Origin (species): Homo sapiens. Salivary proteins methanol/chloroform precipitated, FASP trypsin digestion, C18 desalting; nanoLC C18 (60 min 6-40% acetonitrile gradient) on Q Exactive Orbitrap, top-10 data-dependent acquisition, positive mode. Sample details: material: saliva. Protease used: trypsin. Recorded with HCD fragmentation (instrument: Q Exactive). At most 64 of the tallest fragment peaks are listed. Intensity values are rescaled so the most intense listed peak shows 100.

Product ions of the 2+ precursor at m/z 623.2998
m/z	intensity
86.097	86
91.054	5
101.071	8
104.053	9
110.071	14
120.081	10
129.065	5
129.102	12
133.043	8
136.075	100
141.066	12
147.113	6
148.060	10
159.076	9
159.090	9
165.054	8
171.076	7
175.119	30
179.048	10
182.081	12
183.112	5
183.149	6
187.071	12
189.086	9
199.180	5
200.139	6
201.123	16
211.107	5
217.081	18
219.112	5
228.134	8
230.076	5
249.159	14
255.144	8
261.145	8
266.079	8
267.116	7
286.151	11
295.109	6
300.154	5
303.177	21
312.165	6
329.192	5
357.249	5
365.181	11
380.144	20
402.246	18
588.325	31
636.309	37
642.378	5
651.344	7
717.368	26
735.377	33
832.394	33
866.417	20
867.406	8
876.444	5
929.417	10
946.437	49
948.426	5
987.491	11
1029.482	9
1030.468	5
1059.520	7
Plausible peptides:
1) ADLNDEWVQR: 99%
Monoisotopic mass: 1244.5786 Da
Mass error: +5.2 ppm
Bonds covered: 8 of 9
Neutral mass: 1244.585 Da
Cleavage: one end was not made by the enzyme
Residues whose order the peaks leave open: A1-D2
Peak annotations: y1 (175.12), y2 (303.18), y3 (402.25), y4 (588.33), y5 (717.37), y6 (832.39), y7 (946.44), y8 (1059.52), b2 (187.07), b3 (300.15), y2-NH3 (286.15), y7-NH3 (929.42), a2 (159.08), immonium L/I (86.10), immonium Q (101.07), immonium W (159.09)